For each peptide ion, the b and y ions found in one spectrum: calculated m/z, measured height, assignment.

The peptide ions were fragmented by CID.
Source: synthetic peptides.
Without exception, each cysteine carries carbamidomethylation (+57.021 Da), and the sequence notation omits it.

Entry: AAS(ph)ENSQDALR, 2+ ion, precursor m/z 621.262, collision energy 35
175.119;6 y1,
288.203;38 y2,
310.080;12 b3,
345.182;1 y6++,
359.240;56 y3,
402.204;7 y7++,
439.122;7 b4,
474.267;86 y4,
550.224;46 y9++,
553.165;34 b5,
585.743;34 y10++,
602.326;87 y5,
640.197;4 b6,
689.358;100 y6,
768.256;17 b7,
803.401;96 y7,
883.283;23 b8,
932.443;22 y8,
954.320;9 b9,
1067.404;15 b10,
1099.442;12 y9

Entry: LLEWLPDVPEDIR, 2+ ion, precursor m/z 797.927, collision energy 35
288.203;3 y2,
356.218;2 b3,
542.297;13 b4,
629.325;19 y5,
655.381;38 b5,
684.843;2 y11++,
728.394;4 y6,
843.421;1 y7,
940.473;100 y8,
966.529;11 b8,
1053.557;11 y9,
1239.637;5 y10,
1307.652;1 b11

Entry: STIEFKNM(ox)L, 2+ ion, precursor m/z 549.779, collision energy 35
189.087;13 b2,
261.141;2 y4++,
279.137;3 y2,
302.171;9 b3,
393.180;9 y3,
399.197;1 y6++,
410.714;3 b7++,
431.214;38 b4,
455.739;82 y7++,
484.231;87 b8++,
506.263;6 y8++,
521.275;58 y4,
578.282;14 b5,
668.344;100 y5,
706.377;5 b6,
797.386;86 y6,
820.420;10 b7,
910.470;37 y7,
967.455;8 b8

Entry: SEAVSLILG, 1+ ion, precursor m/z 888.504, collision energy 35
288.119;1 b3,
387.187;2 b4,
474.219;1 b5,
502.324;2 y5,
587.304;17 b6,
601.392;8 y6,
672.429;7 y7,
700.388;69 b7,
813.472;100 b8

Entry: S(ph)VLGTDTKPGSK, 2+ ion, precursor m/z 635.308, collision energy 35
234.145;5 y2,
267.074;8 b2,
291.166;3 y3,
380.158;18 b3,
388.219;81 y4,
417.222;3 y8++,
437.180;6 b4,
441.702;3 b8++,
445.733;30 y9++,
502.275;100 y10++,
516.314;17 y5,
538.227;8 b5,
551.809;46 y11++,
617.362;85 y6,
653.254;12 b6,
732.389;22 y7,
754.302;4 b7,
833.436;12 y8,
882.397;10 b8,
890.458;62 y9,
979.450;2 b9,
1003.542;5 y10

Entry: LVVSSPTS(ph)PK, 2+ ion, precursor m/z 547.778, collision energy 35
213.160;33 b2,
244.166;6 y2,
312.228;10 b3,
348.652;1 y6++,
392.168;2 y7++,
399.260;5 b4,
441.702;48 y8++,
486.292;3 b5,
491.236;22 y9++,
512.212;2 y4,
696.296;8 y6,
783.328;40 y7,
851.391;2 b8,
882.397;100 y8,
948.444;2 b9,
981.465;1 y9

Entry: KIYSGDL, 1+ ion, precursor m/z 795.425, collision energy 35
247.129;6 y2,
304.150;4 y3,
391.182;10 y4,
405.250;17 b3,
492.282;10 b4,
549.303;18 b5,
554.246;48 y5,
664.330;100 b6,
667.330;16 y6

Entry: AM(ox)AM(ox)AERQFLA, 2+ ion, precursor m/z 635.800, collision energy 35
203.139;2 y2,
219.080;1 b2,
350.207;1 y3,
437.152;2 b4,
461.199;4 b8++,
478.266;2 y4,
508.189;1 b5,
526.763;7 y9++,
534.734;58 b9++,
591.276;100 b10++,
600.281;4 y10++,
763.410;2 y6,
793.333;5 b7,
834.447;3 y7,
921.392;6 b8,
981.482;2 y8,
1052.519;5 y9,
1068.460;12 b9

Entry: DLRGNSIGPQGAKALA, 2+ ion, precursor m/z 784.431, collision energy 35
385.219;4 b3,
402.271;6 y4,
442.241;2 b4,
473.308;2 y5,
530.330;4 y6,
548.281;4 b11++,
556.284;7 b5,
583.799;4 b12++,
592.325;3 y13++,
643.316;9 b6,
647.847;6 b13++,
658.388;1 y7,
670.376;6 y14++,
683.365;73 b14++,
726.918;100 y15++,
739.907;49 b15++,
755.441;7 y8,
756.400;49 b7,
812.462;14 y9,
813.421;21 b8,
910.474;2 b9,
925.547;3 y10,
1012.579;3 y11,
1038.533;20 b10,
1095.554;7 b11,
1166.591;33 b12,
1183.643;9 y13,
1294.686;4 b13